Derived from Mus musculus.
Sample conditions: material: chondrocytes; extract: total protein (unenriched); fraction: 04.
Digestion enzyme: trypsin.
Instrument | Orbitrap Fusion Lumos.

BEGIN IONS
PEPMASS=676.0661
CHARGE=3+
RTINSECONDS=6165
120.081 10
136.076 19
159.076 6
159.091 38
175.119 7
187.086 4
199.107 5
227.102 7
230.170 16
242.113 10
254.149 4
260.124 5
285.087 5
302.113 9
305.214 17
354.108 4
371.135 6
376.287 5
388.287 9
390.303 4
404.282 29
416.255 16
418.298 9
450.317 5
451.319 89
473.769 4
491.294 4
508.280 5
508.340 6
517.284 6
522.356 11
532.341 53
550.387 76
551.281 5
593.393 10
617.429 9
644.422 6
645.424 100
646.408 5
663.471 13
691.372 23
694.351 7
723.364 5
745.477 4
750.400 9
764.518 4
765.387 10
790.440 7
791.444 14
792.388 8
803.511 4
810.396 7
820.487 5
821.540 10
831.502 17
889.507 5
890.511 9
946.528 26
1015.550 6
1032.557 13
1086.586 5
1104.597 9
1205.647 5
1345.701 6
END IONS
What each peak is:
ion	m/z
int(SA)	159.076
Imm-W	159.091
int(SAT-H2O)	242.113
int(SAT)	260.124
int(WD)	302.113
whole tag	305.214
a1	376.287
b1	404.282
y1	451.319
b2	532.341
y2	550.387
a3	617.429
b3	645.424
y3	663.471
y4	764.518
a4	803.511
y5	821.540
b4	831.502
b5	946.528
b6-H2O	1015.550
b7-H2O	1086.586
b7	1104.597
b8	1205.647
b10-H2O	1345.701
Putative peptide: [+304.2071]-VQLWDSATGTLVK[+304.2071]
Assignment confidence: 99%
Mods: a TMTpro tag on the N-terminus and a TMTpro tag on K13
Molecular formula: C80[13C]14H154N18[15N]4O26
Monoisotopic mass: 2025.1756 Da
Precursor error: +0.4 ppm
Share of listed intensity explained: 63%
Bonds covered: 11 of 12
Source protein: U3 small nucleolar RNA-associated protein 4 homolog (Utp4, Q8R2N2)
Residues: 218-230
Species: Mus musculus
Probably co-isolated: [+304.2071]-MDATSYSSIASEFGVR, 3+, precursor 675.67. Ions: y1 175.119, b2 551.281, y6 694.351, b4 723.364, y7 765.387, b5 810.396